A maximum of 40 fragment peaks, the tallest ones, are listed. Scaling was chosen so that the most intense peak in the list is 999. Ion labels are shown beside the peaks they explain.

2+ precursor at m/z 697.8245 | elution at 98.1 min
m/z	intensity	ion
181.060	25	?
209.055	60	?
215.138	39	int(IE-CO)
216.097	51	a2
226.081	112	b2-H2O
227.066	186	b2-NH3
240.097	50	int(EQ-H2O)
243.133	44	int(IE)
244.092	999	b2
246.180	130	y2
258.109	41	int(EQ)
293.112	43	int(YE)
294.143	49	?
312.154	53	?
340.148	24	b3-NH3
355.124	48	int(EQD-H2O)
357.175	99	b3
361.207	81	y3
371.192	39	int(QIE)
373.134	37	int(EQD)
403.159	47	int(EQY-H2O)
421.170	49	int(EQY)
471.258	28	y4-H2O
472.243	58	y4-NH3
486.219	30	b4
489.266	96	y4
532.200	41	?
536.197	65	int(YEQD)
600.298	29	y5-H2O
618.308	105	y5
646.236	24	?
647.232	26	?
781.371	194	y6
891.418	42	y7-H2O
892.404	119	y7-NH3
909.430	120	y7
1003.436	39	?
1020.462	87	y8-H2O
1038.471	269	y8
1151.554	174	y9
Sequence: DQIEQYEQDVK (very strong)
Modifications: none
Molecular formula: C59H91N15O24
Precursor mass error: -1.2 ppm
Matched intensity: 92%
Cleavages seen: 8 of 10
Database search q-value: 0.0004
Observed mass: 1393.634 Da
Order not fixed by the main ion series: D1-Q2, V10-K11

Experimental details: enzyme=trypsin. Spectrometer: Q Exactive HF.